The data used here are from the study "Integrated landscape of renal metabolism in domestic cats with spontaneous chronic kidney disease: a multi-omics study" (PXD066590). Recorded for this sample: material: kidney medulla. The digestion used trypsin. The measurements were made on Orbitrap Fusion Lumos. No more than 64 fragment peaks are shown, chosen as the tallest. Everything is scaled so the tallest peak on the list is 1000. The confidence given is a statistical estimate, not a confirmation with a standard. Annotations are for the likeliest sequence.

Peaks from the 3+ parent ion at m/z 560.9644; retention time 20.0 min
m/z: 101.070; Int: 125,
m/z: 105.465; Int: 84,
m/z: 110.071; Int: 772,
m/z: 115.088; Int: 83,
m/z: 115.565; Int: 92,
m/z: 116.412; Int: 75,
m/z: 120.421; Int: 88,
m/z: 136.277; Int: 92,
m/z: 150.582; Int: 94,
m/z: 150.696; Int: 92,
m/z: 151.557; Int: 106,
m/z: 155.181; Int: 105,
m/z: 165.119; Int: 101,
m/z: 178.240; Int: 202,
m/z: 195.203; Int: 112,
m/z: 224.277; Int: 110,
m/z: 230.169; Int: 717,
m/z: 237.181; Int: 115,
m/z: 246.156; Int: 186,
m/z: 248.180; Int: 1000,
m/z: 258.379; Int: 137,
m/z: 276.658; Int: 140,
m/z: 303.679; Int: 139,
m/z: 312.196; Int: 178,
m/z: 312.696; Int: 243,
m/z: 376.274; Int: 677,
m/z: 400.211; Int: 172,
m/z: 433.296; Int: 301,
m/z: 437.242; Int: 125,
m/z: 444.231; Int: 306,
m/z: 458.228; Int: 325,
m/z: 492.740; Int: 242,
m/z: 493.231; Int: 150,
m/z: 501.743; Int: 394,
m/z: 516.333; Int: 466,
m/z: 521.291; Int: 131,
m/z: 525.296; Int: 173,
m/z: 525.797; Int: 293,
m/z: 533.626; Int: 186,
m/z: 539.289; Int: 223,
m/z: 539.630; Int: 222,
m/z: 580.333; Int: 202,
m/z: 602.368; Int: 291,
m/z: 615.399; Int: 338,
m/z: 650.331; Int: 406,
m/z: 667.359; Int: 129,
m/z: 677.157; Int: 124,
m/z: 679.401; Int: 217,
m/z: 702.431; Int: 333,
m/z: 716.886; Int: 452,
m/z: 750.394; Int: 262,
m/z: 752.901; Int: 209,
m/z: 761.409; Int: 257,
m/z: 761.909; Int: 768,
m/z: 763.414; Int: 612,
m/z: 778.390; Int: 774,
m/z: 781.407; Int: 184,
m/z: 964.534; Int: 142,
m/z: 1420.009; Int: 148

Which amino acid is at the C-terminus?
Lysine, i.e. K.

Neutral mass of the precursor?
The calculation (m/z − 1.00728) × 3 returns 1679.871 Da.

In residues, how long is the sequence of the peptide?
10 residues.

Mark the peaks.
376.274 y1 +K[+229.1629]
433.296 y2 +G
580.333 y3 +M[+15.9949]
679.401 y4 +V
521.291 b2 +[+229.1629]-YQ
650.331 b3 +E
778.390 b4 +Q
458.228 b5++ +H
501.743 b6++ +S
516.333 y3-CH4SO
615.399 y4-CH4SO
702.431 y5-CH4SO
492.740 b6-H2O++
493.231 b6-NH3++
750.394 a4
539.630 precursor-CH4SO+++
101.070 Imm-Q
110.071 Imm-H
230.169 whole tag

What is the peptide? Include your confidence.
[+229.1629]-YQEQHSVM[+15.9949]GK[+229.1629]
Est. probability: 99%

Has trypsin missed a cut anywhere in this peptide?
There are none.

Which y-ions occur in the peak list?
y1, y2, y3 and y4.

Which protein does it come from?
Peroxisomal biogenesis factor 19 (PEX19, A0ABI7WXI1), residues 317 to 326.